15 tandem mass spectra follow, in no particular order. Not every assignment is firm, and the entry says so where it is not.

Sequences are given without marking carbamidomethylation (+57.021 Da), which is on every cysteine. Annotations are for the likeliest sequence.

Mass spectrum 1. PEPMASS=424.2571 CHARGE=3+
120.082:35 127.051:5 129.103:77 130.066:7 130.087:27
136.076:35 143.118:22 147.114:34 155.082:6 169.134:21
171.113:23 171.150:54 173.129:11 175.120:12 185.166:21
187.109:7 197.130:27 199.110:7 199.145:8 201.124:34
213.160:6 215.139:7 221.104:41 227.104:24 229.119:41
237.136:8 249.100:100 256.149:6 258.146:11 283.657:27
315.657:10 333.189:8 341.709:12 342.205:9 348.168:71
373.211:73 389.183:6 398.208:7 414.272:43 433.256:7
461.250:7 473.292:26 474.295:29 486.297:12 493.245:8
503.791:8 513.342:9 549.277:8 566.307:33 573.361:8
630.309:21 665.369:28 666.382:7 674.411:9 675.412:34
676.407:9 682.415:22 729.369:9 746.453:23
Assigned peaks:
147.114  y1 +K
373.211  y3 +PE
187.109  y3^2
486.297  y4 +I
682.415  y6 +PV
341.709  y6^2
249.100  b2 +(-18.01)-EH
348.168  b3 +V
461.250  b4 +I
129.103  y1-H2O
130.087  y1-NH3
258.146  y2-H2O
130.066  y2-NH3^2
221.104  a2
433.256  a4
Candidate: (-18.01)-EHVIKPVIPEK (toss-up)

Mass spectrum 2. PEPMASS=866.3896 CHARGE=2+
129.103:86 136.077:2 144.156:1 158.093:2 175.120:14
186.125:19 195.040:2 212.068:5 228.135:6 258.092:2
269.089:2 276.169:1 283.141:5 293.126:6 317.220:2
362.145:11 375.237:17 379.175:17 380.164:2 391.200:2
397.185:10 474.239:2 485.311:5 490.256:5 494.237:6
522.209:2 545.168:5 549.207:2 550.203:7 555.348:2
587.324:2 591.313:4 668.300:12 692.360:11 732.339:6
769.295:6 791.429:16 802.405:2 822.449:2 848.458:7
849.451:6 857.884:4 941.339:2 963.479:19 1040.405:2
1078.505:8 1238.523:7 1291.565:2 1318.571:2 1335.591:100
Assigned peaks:
175.120  y1 +R
276.169  y2 +T
375.237  y3 +V
591.313  y5 +TD
692.360  y6 +T
791.429  y7 +V
963.479  y9 +GD
1078.505  y10 +D
1238.523  y11 +C
1335.591  y12 +P
668.300  y12^2
732.339  y13^2 +K
212.068  b2 +N(-17.03)N
269.089  b3 +G
397.185  b4 +K
494.237  b5 +P
769.295  b7 +CD
941.339  b9 +GD
1040.405  b10 +V
158.093  y1-NH3
1318.571  y12-NH3
195.040  b2-NH3
379.175  b4-H2O
857.884  prec-NH3^2
186.125  GK internal
258.092  PC internal
545.168  PCDGD internal
Candidate: N(-17.03)NGKPCDGDVTTDVTR (long shot); or NN(-17.03)GKPCDGDVTTDVTR (long shot)
Too few site-determining ions to place the modification firmly.

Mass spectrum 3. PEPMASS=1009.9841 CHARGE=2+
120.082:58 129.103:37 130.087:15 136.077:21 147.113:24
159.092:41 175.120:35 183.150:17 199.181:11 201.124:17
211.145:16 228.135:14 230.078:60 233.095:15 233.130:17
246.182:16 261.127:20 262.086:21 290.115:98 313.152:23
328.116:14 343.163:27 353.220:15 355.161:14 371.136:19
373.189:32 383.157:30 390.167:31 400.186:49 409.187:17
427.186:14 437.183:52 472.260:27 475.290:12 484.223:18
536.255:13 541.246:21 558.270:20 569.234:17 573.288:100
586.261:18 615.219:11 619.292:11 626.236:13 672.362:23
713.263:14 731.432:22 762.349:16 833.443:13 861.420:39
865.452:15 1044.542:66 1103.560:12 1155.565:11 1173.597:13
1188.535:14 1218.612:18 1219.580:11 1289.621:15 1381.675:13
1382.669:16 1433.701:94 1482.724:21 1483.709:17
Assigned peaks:
147.113  y1 +K
246.182  y2 +V
573.288  y5 +PDD
672.362  y6 +V
1044.542  y9 +PFQ
1173.597  y10 +E
1433.701  y12 +PY
230.078  b2 +NN(+0.98)
343.163  b3 +L
400.186  b4 +G
586.261  b5 +W
129.103  y1-H2O
130.087  y1-NH3
1155.565  y10-H2O
383.157  b4-NH3
569.234  b5-NH3
558.270  a5
228.135  QV internal
233.130  PY-CO internal
261.127  PY internal
328.116  PDD internal
373.189  PFQ internal
390.167  PYE internal
427.186  VPDD internal
472.260  PFQV internal
762.349  PYEPFQ internal
120.082  Imm-F
136.077  Imm-Y
159.092  Imm-W
Candidate: NN(+0.98)LGWPYEPFQVPDDVK (very likely); or N(+0.98)NLGWPYEPFQVPDDVK (long shot)
Too few site-determining ions to place the modification firmly.
Precursor mass error: +5.7 ppm
Share of listed intensity explained: 57%
Residues the ladder does not order: N1-N2, P6-Y7, P9-Q11, P13-D15

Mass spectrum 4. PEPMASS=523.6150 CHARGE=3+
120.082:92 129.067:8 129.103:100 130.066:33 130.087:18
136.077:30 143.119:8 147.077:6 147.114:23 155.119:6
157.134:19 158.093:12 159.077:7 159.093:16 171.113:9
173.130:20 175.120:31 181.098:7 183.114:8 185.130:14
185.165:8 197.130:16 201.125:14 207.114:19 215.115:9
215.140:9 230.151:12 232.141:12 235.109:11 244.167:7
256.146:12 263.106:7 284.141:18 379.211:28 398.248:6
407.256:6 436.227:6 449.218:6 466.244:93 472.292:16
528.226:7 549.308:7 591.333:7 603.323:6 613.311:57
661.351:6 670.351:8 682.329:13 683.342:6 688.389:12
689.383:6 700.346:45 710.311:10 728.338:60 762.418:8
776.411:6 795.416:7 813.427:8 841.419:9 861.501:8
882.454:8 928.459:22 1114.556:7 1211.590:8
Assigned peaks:
175.120  y1 +R
232.141  y2 +G
379.211  y3 +F
466.244  y4 +S
613.311  y5 +F
700.346  y6 +S
813.427  y7 +L
928.459  y8 +S(+27.99)
1211.590  y10 +PW
670.351  y11^2 +K
230.151  b2 +TK
158.093  y1-NH3
215.115  y2-NH3
449.218  y4-NH3
682.329  y6-H2O
795.416  y7-H2O
171.113  b3-NH3^2
173.130  LS-CO internal
183.114  LS-H2O internal
201.125  LS internal
207.114  SF-CO internal
235.109  SF internal
256.146  PW-CO internal
284.141  PW internal
120.082  Imm-F
159.093  Imm-W
Candidate: TKKPWS(+27.99)LSFSFGR (likely); or TKKPWSLS(+27.99)FSFGR (long shot)
Too few site-determining ions to place the modification firmly.

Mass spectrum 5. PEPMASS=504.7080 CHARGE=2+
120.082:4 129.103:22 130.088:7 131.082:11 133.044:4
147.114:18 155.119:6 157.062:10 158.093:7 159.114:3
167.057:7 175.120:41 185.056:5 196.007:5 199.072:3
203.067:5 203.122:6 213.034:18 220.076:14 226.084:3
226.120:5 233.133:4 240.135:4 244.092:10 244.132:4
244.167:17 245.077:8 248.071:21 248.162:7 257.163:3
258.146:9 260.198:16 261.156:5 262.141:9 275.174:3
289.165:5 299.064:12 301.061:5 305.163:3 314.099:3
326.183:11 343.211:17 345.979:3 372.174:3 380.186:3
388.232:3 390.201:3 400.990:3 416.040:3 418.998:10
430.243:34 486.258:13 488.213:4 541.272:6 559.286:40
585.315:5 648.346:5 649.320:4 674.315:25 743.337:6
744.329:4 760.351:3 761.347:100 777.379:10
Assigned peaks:
175.120  y1 +R
343.211  y3 +PA
430.243  y4 +S
559.286  y5 +E
674.315  y6 +D
761.347  y7 +S
248.071  b2 +SC
158.093  y1-NH3
326.183  y3-NH3
541.272  y5-H2O
743.337  y7-H2O
372.174  y7-H2O^2
220.076  a2
185.056  SD-H2O internal
203.067  SD internal
245.077  DE internal
133.044  Imm-C(cam)
Candidate: SCSDESPAR (near certain)
Precursor mass error: +3.6 ppm
Share of listed intensity explained: 52%
Residues the ladder does not order: S1-C2, P7-A8

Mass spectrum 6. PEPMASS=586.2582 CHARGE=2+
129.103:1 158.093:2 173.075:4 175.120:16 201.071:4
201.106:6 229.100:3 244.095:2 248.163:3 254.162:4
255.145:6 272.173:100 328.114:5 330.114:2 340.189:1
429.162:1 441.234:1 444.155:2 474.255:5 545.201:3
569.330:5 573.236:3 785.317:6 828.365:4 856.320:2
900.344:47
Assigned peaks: -
Candidate: no confident match

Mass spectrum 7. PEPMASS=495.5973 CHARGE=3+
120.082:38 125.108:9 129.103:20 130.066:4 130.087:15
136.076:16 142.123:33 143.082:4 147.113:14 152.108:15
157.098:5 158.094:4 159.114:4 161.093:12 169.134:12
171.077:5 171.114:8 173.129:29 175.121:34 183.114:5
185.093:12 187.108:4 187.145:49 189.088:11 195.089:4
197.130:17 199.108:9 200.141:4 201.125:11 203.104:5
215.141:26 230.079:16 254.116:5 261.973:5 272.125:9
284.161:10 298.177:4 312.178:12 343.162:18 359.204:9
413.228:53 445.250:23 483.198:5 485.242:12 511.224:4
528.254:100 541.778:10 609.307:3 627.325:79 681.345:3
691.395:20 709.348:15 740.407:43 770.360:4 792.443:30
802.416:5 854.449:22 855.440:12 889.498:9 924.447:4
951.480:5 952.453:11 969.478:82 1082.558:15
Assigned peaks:
175.121  y1 +R
312.178  y2 +H
413.228  y3 +T
528.254  y4 +D
627.325  y5 +V
740.407  y6 +L
854.449  y7 +N
969.478  y8 +N(+0.98)
485.242  y8^2
1082.558  y9 +L
541.778  y9^2
215.141  b2 +LT
158.094  y1-NH3
511.224  y4-NH3
609.307  y5-H2O
951.480  y8-H2O
952.453  y8-NH3
197.130  b2-H2O
298.177  b3-H2O
187.145  a2
161.093  TS-CO internal
171.077  TS-H2O internal
173.129  SL-CO internal
183.114  SL-H2O internal
185.093  TT-H2O internal
189.088  TS internal
201.125  SL internal
203.104  TT internal
230.079  N(+0.98)N internal
343.162  LN(+0.98)N internal
Candidate: LTTSLN(+0.98)NLVDTHR (toss-up); or LTTSLNN(+0.98)LVDTHR (long shot)
Too few site-determining ions to place the modification firmly.

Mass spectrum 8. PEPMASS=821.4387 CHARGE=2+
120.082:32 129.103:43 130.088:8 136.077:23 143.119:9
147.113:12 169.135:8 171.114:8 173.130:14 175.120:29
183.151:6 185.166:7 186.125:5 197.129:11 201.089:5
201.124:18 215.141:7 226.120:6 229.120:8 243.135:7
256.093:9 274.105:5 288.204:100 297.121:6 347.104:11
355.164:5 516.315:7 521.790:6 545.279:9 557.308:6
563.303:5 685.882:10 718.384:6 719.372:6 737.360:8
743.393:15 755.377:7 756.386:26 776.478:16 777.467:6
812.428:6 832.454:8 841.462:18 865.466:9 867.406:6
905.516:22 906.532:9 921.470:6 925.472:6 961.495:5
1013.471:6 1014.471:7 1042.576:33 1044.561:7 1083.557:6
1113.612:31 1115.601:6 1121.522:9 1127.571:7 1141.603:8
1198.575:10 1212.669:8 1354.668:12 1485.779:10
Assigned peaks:
175.120  y1 +R
288.204  y2 +L
516.315  y4 +ID
776.478  y6 +FI
905.516  y7 +E
1042.576  y8 +H
521.790  y8^2
1113.612  y9 +A
557.308  y9^2
1212.669  y10 +V
685.882  y12^2 +GT
1485.779  y13 +N(+0.98)
743.393  y13^2
737.360  b8
1013.471  b10 +EF
1354.668  b13 +IID
129.103  a2
812.428  prec-H2O^2
143.119  VA-CO internal
171.114  VA internal
173.130  TV-CO internal
201.124  TV internal
229.120  ID internal
256.093  N(+0.98)GT-H2O internal
274.105  N(+0.98)GT internal
120.082  Imm-F
1014.471  b10+i
Candidate: GVN(+0.98)GTVAHEFIIDLR (near certain)
Precursor mass error: +6.5 ppm
Share of listed intensity explained: 60%
Residues the ladder does not order: G1-V2, G4-T5, I12-D13

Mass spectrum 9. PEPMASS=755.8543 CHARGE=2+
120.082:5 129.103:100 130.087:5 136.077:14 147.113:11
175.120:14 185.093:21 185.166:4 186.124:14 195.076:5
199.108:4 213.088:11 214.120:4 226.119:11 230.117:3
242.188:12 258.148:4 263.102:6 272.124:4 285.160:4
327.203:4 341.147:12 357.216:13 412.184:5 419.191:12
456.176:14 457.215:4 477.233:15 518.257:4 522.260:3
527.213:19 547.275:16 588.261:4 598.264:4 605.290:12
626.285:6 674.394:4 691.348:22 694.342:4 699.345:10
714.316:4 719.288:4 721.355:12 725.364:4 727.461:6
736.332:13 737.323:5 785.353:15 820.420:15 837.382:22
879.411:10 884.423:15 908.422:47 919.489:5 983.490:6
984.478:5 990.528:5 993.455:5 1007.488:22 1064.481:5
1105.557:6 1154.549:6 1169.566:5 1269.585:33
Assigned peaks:
147.113  y1 +K
457.215  y3 +YM(+15.99)
714.316  y5 +EQ
785.353  y6 +A
884.423  y7 +V
983.490  y8 +V
1169.566  y10 +DA
213.088  b2 +DP
341.147  b3 +Q
456.176  b4 +D
527.213  b5 +A
626.285  b6 +V
129.103  y1-H2O
130.087  y1-NH3
721.355  y6-CH4SO
820.420  y7-CH4SO
919.489  y8-CH4SO
990.528  y9-CH4SO
1105.557  y10-CH4SO
195.076  b2-H2O
185.093  a2
412.184  PQDA internal
136.077  Imm-Y
Candidate: DPQDAVVAEQYM(+15.99)K as its M+1 isotope (near certain)
Share of listed intensity explained: 44%
Residues the ladder does not order: D1-P2, E9-Q10, Y11-M12

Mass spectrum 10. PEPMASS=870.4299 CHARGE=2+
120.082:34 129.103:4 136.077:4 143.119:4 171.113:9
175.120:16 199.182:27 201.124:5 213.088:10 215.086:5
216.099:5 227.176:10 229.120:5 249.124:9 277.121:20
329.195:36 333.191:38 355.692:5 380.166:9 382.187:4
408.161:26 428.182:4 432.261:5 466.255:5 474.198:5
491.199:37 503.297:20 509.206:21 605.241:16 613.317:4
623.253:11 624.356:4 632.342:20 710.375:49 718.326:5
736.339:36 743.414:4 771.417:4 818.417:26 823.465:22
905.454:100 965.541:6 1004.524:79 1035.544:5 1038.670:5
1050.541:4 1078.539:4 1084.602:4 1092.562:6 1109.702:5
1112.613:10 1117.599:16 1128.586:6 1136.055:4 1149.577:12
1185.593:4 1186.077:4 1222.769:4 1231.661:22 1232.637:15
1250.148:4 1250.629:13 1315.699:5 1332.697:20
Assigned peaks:
175.120  y1 +R
333.191  y3 +SA
432.261  y4 +V
503.297  y5 +A
632.342  y6 +E
818.417  y7 +W
905.454  y8 +S
1004.524  y9 +V
1117.599  y10 +L
1231.661  y11 +N
1332.697  y12 +T
277.121  b2 +(+27.99)-TF
408.161  b3 +M
509.206  b4 +T
623.253  b5 +N
736.339  b6 +L
491.199  b4-H2O
605.241  b5-H2O
718.326  b6-H2O
249.124  a2
380.166  a3
143.119  AV-CO internal
171.113  AV internal
216.099  TN internal
474.198  SWEA internal
120.082  Imm-F
Candidate: (+27.99)-TFMTNLVSWEAVSAR (likely); or T(+27.99)FMTNLVSWEAVSAR (long shot)
Too few site-determining ions to place the modification firmly.

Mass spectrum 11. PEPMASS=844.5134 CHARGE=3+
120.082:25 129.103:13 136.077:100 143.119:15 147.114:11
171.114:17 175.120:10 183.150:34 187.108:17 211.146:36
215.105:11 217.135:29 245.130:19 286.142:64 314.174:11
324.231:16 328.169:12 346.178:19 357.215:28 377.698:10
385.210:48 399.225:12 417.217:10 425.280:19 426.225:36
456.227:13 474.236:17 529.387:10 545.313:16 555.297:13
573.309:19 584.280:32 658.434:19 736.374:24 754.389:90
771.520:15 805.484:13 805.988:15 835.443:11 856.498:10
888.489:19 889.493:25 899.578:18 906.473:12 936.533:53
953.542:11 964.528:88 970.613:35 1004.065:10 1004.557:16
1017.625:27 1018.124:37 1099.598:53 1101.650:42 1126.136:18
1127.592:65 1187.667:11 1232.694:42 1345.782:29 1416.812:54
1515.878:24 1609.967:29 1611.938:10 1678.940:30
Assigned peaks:
147.114  y1 +K
1187.667  y10
1609.967  y14
805.484  y14^2
1017.625  y18^2
171.114  b2 +AV
286.142  b3 +D
385.210  b4 +V
129.103  y1-H2O
143.119  a2
357.215  a4
805.988  y14^2+i
1018.124  y18^2+i
Candidate: AVDVIPLLTPIVLDKIEQVIQSK (very likely)
Precursor mass error: +7.8 ppm
Share of listed intensity explained: 19%
Residues the ladder does not order: A1-V2, P6-T9, P10-L13, D14-S22

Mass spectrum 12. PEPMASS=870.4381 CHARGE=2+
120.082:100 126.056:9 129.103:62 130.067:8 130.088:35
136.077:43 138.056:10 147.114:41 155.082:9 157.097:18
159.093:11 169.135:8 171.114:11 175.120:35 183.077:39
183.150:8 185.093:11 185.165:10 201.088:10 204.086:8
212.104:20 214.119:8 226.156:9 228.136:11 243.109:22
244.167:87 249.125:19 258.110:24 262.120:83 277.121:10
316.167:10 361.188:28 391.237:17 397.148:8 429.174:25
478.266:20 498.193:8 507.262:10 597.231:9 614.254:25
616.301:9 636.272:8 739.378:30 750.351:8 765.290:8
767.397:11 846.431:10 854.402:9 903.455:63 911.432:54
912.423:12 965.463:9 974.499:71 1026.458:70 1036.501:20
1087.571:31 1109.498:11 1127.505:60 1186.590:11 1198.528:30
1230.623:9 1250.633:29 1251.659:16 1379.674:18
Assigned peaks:
147.114  y1 +K
846.431  y8
903.455  y9 +G
974.499  y10 +A
1087.571  y11 +I
1250.633  y12 +Y
1379.674  y13 +E
262.120  b2 +FN
361.188  b3 +V
129.103  y1-H2O
130.088  y1-NH3
636.272  b5-NH3
120.082  Imm-F
136.077  Imm-Y
Candidate: FNVEYIAGGATQNS(+27.99)IK (likely); or FNVEYIAGGAT(+27.99)QNSIK (long shot)
Too few site-determining ions to place the modification firmly.

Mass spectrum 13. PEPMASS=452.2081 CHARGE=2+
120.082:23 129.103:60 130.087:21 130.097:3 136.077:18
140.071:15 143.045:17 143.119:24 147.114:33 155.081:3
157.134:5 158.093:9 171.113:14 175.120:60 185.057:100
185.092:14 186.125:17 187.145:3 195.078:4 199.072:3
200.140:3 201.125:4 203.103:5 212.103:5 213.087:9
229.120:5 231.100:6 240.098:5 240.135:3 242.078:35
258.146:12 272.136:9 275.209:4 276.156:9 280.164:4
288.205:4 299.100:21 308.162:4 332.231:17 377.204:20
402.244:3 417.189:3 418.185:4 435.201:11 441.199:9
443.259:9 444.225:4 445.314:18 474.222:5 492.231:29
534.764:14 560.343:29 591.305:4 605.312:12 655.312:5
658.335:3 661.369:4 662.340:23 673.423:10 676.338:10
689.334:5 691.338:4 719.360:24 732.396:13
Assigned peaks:
147.114  y1 +K
276.156  y2 +E
377.204  y3 +T
492.231  y4 +D
605.312  y5 +L
662.340  y6 +G
719.360  y7 +G
185.057  b2 +SN(-17.03)
242.078  b3 +G
299.100  b4 +G
129.103  y1-H2O
130.087  y1-NH3
258.146  y2-H2O
474.222  y4-H2O
Candidate: SN(-17.03)GGLDTEK (likely)

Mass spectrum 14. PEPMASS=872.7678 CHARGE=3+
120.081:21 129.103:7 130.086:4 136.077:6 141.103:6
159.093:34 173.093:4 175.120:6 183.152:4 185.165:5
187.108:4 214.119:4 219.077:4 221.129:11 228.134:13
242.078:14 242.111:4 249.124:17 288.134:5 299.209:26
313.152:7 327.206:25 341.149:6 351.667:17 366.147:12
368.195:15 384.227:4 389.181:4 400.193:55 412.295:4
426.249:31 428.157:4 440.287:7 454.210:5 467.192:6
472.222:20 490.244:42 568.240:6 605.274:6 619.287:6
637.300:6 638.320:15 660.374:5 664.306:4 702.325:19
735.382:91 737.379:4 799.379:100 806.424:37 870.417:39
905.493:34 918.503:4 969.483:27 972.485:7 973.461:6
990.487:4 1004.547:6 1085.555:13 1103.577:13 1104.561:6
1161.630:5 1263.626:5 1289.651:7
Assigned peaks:
175.120  y1 +R
490.244  y4 +APM(+15.99)
605.274  y5 +D
702.325  y6 +P
351.667  y6^2
799.379  y7 +P
400.193  y7^2
870.417  y8 +A
969.483  y9 +V
228.134  b3 +IGG
327.206  b4 +V
440.287  b5 +I
660.374  b7 +GY
990.487  b10 +DNT
1103.577  b11 +L
1289.651  b12 +W
426.249  y4-CH4SO
735.382  y7-CH4SO
368.195  y7-CH4SO^2
972.485  b10-H2O
973.461  b10-NH3
1085.555  b11-H2O
299.209  a4
412.295  a5
187.108  SV internal
214.119  GGV internal
472.222  LWN(+0.98)G internal
136.077  Imm-Y
159.093  Imm-W
Candidate: IGGVIGYDNTLWN(+0.98)GSVVAPPDAPM(+15.99)R (very likely)
Precursor mass error: +4.8 ppm
Share of listed intensity explained: 69%
Residues the ladder does not order: I1-G3, G6-Y7, D8-T10, N13-V16, A22-M24

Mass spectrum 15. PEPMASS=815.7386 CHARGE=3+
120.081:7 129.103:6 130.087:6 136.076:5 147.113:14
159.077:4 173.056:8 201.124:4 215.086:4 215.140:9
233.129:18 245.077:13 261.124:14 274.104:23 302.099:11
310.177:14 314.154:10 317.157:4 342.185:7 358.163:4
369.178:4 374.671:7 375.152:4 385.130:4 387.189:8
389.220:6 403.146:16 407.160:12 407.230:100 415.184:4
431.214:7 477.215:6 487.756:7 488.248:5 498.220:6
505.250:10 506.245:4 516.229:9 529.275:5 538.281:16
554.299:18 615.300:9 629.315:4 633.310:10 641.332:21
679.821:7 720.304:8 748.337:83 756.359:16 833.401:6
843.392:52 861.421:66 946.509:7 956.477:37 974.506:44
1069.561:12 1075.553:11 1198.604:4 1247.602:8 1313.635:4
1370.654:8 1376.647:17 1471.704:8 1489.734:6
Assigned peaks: -
Candidate: unknown

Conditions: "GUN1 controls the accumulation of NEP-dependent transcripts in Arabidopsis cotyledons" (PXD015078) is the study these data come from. The specimen is from Arabidopsis thaliana. The digest was prepared with trypsin. Analysis was carried out on Q Exactive.